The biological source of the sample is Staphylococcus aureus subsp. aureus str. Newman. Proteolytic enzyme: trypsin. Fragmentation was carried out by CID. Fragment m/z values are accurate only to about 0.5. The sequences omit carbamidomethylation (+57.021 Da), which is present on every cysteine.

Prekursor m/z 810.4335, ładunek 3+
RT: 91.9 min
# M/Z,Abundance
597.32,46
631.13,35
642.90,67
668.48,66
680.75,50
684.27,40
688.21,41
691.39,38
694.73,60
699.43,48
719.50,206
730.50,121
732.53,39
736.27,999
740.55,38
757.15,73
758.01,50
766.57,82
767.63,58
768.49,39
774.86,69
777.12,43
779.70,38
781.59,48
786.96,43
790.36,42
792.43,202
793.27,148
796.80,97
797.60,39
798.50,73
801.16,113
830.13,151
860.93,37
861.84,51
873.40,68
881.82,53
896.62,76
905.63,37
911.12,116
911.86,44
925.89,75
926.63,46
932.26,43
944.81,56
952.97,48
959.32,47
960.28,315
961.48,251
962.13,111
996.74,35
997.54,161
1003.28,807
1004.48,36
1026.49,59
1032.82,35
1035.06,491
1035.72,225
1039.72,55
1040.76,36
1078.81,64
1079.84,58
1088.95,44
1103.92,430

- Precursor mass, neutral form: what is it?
  2428.279 Da, the result of (m/z minus 1.00728) times 3.

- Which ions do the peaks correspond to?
  597.32 y6 | 668.48 y7 +A | 896.62 y9 +EV | 796.80 y15++ | 1035.06 y19++ | 1103.92 y20++ +H | 736.27 y20+++

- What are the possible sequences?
  - SK[+8.0142]HFAEELLNGYK[+8.0142]EVATNAGVK[+8.0142] | 99%

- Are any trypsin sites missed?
  None.

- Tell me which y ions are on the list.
  y6, y7, y9, y15, y19 and y20.

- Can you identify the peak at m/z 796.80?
  The signal at m/z 796.80 corresponds to y15++, namely the last 15 residues (LLNGYKEVATNAGVK), charge 2+.

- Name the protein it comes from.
  Putative universal stress protein SAV1710 (SAV1710, Q99TF3), residues 60 to 81.